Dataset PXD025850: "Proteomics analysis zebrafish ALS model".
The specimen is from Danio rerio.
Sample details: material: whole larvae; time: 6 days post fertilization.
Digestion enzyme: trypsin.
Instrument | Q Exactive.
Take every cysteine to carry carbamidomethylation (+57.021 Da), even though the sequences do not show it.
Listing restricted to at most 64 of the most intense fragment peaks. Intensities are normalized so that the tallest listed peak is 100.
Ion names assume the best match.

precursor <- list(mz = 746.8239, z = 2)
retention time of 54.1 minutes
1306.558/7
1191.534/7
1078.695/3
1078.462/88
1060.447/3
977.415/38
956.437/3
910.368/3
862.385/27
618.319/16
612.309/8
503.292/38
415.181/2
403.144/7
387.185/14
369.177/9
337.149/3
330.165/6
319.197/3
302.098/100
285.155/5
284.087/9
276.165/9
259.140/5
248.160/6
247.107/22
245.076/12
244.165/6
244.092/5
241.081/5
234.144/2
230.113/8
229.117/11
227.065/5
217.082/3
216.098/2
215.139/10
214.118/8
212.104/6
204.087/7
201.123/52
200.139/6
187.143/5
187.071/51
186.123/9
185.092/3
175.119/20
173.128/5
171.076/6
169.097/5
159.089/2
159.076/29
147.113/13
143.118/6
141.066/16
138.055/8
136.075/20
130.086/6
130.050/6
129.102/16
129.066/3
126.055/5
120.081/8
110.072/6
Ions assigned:
175.119	y1
276.165	y2
503.292	y5
618.319	y6
862.385	y8
977.415	y9
1078.462	y10
187.071	b2
302.098	b3
415.181	b4
259.140	y2-NH3
1060.447	y10-H2O
284.087	b3-H2O
159.076	a2
387.185	a4
187.143	int(IT-CO)
201.123	int(DI-CO)
215.139	int(IT)
217.082	int(TD)
227.065	int(ED-H2O)
229.117	int(DI)
245.076	int(ED)
330.165	int(DIT)
ID: GEDITDDEDGGITR
Estimated confidence: 0.99
Lower-ranked matches: none found
Chemical formula: C58H93N17O29
Mass error: +0.5 ppm
Explained intensity: 66%
Source protein: peptidylprolyl isomerase (fkbp4, F8W2D1)
Position in protein: 134-147
Residues the ladder does not order: G1-E2, D7-E8, G10-I12